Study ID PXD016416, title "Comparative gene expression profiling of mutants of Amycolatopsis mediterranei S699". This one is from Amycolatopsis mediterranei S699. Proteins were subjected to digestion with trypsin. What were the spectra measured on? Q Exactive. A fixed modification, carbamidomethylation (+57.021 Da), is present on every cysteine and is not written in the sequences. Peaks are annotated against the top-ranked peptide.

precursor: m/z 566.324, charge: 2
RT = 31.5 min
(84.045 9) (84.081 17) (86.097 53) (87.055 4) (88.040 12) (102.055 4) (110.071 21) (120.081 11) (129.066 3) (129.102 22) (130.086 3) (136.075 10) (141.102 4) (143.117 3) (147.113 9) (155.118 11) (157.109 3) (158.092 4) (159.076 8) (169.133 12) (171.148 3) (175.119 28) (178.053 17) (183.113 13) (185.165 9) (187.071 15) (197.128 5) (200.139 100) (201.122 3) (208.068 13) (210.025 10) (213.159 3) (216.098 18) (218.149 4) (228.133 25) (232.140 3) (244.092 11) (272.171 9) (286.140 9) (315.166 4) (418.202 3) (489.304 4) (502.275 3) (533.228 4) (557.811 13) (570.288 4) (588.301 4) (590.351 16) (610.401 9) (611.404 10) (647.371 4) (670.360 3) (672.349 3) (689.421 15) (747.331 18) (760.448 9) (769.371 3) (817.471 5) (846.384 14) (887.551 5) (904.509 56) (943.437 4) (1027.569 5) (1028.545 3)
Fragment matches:
147.11 → y1 +K
218.15 → y2 +A
489.30 → y5 +TAV
590.35 → y6 +T
689.42 → y7 +V
817.47 → y8 +Q
904.51 → y9 +S
228.13 → b2 +NI
315.17 → b3 +S
129.10 → y1-18
130.09 → y1-17
201.12 → y2-17
87.06 → a1
200.14 → a2
557.81 → precursor-17^2
216.10 → internal SQ
84.05 → imm. Q-17
84.08 → imm. K-17
86.10 → imm. L/I
Candidates, best first:
* NISQVTTAVAK, near certain
Modifications: none; Explained intensity: 51%; Bonds covered: 7 of 10; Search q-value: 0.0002; Taxon: Amycolatopsis mediterranei; Neutral mass: 1130.633 Da; Order not shown by the fragments: N1-I2, T7-V9
Probably co-isolated: DAVVDVDADGR, 2+, precursor 566.27. Ions: y1 175.12, b2 187.07, y2 232.14, b3 286.14, y4 418.20, y5 533.23, y7 747.33